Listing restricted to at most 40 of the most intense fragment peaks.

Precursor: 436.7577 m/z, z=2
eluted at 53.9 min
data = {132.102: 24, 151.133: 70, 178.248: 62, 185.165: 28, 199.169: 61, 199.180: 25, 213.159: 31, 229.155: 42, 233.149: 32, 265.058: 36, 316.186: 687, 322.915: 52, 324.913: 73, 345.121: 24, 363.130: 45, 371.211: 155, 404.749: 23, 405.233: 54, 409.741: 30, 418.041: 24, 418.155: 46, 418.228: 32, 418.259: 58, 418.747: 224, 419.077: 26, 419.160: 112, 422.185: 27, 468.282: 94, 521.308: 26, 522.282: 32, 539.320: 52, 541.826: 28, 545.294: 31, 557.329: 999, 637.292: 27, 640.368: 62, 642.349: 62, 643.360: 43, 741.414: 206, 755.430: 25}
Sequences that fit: {"TLLGTASPL": "60%", "TLLPNTTL": "30%"}
Different peptides fit this precursor.
Interpreted peaks for the first candidate: y1 132.102, y2 229.155, y3 316.186, b5-18 468.282, b6-18 539.320, y6 545.294, b6 557.329, y7-18 640.368, b8 741.414

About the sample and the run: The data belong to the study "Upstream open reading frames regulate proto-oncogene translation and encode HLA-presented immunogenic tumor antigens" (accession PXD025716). This one is from Homo sapiens. Conditions of this sample: material: CD34-enriched hematopoietic progenitor cells from mobilized blood; clinical group: benign (no hematological malignancy); extract: HLA class I peptides (W6/32 immunoaffinity); method: nano-LC-MS/MS, Orbitrap Fusion Lumos, CID, positive. Measurement was carried out with no protease digestion. MS2 fragmentation method: CID.